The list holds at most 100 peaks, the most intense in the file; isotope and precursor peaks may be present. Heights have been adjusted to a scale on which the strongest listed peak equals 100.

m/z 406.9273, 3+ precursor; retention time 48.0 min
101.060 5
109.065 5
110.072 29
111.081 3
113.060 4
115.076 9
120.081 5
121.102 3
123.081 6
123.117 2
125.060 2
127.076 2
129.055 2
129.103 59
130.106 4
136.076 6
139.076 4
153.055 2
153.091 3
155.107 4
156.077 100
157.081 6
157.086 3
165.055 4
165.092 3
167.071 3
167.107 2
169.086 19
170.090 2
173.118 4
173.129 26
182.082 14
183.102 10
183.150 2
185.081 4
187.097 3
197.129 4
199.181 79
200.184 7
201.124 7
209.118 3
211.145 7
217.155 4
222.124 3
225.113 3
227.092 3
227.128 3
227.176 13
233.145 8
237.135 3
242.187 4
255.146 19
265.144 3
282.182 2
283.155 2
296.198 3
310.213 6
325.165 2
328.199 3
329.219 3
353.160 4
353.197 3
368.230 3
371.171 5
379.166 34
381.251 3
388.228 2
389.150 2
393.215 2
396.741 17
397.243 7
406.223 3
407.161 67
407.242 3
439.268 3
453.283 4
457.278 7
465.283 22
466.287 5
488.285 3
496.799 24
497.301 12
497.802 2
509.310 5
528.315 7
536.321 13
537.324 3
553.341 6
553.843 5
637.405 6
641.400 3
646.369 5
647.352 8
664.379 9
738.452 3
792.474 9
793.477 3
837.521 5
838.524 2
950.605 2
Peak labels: 156.077 y1+ | 199.181 a2+ | 110.072 imm(H) | 173.129 internal-IS-CO | 496.799 y9++ | 465.283 y4+ | 255.146 y2+ | 396.741 y7++ | 536.321 y5+ | 227.176 b2+ | 497.301 y9++ isotope | 792.474 y7+ | 664.379 y6+ | 647.352 y6-NH3+ | 233.145 y4++ | 211.145 internal-PL | 201.124 internal-IS | 457.278 internal-SLKQ | 397.243 y7++ isotope | 200.184 a2+ isotope | 553.341 y10++ | 157.081 y1+ isotope | 310.213 internal-PLV | 466.287 y4+ isotope | 553.843 y10++ isotope | 242.187 internal-LK | 453.283 y8++ | 328.199 internal-KQA | 793.477 y7+ isotope | 237.135 y2-H2O+ | 368.230 y3+ | 381.251 internal-APLV | 537.324 y5+ isotope | 296.198 b3-H2O+ | 488.285 y9-NH3++ | 329.219 internal-SLK | 183.150 internal-PL-CO | 388.228 y7-NH3++ | 497.802 y9++ 2nd isotope | 282.182 internal-APL
Best match: LISLKQAPLVH (very strong)
Elemental formula: C57H99N15O14; Monoisotopic mass: 1217.7496 Da; Mass error: +8.6 ppm; Matched intensity: 55%; Stretches of unproven order: none

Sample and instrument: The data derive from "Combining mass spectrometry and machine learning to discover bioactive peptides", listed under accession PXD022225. In terms of species, the sample is from Mus musculus. Sample details: material: brain; strain: C57BL/KS; genotype: Lepr db/+; health: lean control; time: age 15 weeks. The analysis was done without digesting the sample with a protease. Fragmentation was done with HCD.